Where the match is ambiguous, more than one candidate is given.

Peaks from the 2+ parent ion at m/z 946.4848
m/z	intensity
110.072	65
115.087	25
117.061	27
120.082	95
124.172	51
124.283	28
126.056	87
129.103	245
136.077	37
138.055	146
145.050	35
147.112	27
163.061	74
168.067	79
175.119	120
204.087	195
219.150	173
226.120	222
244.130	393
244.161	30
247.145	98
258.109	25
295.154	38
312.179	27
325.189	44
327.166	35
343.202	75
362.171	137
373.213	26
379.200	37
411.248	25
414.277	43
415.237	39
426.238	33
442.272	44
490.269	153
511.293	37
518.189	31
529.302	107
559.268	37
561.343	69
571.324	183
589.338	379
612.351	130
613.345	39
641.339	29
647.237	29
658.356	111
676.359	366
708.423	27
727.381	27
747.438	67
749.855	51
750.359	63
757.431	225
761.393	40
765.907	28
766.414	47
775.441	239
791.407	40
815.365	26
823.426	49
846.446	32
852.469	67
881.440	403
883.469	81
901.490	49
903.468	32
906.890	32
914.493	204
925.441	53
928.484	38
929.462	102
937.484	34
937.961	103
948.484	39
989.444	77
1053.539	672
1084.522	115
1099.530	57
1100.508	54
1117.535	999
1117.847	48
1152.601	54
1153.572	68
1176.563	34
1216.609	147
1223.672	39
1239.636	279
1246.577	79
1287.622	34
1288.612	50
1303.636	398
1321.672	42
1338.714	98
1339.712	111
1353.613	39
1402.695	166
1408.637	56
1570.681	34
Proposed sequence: FVDKVSVPQTDM(ox)RPEK
Certainty: secure, 99%
Other candidates: none in contention
Modified residues: oxidation on M12
Calculated mass: 1890.9509 Da
Intensity explained: 69%
Bond coverage: 10 of 15
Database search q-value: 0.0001
Stretches of unproven order: F1-V2, P8-D11, P14-E15
Fragment annotation:
y1 147.112
y3 373.213
y4 529.302
y9 1117.535
y9++ 559.268
y11 1303.636
y12 1402.695
y13++ 765.907
y14++ 823.426
b2 247.145
b3 362.171
b4 490.269
b5 589.338
b6 676.359
b7 775.441
b11 1216.609
y1-H2O 129.103
y4-H2O 511.293
y5-CH4SO 612.351
y6-CH4SO 727.381
y9-CH4SO 1053.539
y9-H2O 1099.530
y9-NH3 1100.508
y10-CH4SO 1152.601
y11-CH4SO 1239.636
y12-CH4SO 1338.714
b5-H2O 571.324
b6-H2O 658.356
b7-H2O 757.431
a2 219.150
a5 561.343
a7 747.438
prec-CH4SO++ 914.493
prec-H2O++ 937.484
prec-NH3++ 937.961
int. PQ 226.120
int. DK 244.130
int. VPQ 325.189
int. PQT 327.166
int. VDK 343.202
int. VPQT 426.238
immonium F 120.082
y13++ iso1 766.414
y12-CH4SO iso1 1339.712

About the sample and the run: The sample under study is from Homo sapiens. Experimental condition: material: integrin adhesion complexes from keratinocytes; time: 72 h culture; extract: DTBP-crosslinked integrin adhesion complex isolation, in-gel trypsin digestion. The digestion used trypsin. Acquired on Q Exactive HF.